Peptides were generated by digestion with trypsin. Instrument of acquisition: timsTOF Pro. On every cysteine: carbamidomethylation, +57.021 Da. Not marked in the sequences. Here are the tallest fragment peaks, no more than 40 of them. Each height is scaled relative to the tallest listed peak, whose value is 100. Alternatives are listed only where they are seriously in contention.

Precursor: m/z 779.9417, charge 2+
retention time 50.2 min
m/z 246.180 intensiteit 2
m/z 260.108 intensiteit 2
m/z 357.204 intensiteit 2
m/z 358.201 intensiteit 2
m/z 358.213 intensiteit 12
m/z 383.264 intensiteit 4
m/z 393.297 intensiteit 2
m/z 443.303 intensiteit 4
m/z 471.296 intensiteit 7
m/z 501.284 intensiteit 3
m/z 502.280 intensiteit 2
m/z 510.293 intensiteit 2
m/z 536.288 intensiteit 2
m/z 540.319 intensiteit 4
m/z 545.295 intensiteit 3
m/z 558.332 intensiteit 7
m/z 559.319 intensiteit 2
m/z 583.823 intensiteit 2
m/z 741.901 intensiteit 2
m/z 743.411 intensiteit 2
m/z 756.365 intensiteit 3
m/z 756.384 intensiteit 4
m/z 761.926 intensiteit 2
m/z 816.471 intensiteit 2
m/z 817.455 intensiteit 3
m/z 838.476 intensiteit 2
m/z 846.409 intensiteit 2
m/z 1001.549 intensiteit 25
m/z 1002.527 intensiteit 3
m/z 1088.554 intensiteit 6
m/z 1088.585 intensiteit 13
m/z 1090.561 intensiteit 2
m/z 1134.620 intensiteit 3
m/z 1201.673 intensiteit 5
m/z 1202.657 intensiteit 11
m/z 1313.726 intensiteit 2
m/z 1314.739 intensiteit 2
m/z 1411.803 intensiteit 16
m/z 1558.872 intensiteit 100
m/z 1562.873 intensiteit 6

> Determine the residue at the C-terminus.
Lysine (K).

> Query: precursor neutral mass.
It comes to 1557.869 Da, via (m/z − 1.00728) × 2.

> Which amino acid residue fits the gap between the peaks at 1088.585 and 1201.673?
The gap equals 113.088 and corresponds to leucine or isoleucine (L/I), which has a residue mass of 113.084.

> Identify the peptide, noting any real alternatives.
{"FPLLSPSIESIEVK": 0.99}

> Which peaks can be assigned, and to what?
246.180	y_2
358.201	y_3-NH3
358.213	b_3
443.303	a_4
471.296	b_4
501.284	y_9^2
536.288	y_10-NH3^2
540.319	b_5-H2O
558.332	b_5
817.455	y_7
1001.549	y_9
1088.585	y_10
1201.673	y_11
1314.739	y_12
1411.803	y_13
1558.872	p

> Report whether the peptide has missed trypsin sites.
None.

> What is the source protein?
Large ribosomal subunit protein bL19 (rplS, P58167), residues 80 to 93.

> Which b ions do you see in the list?
b3, b4 and b5.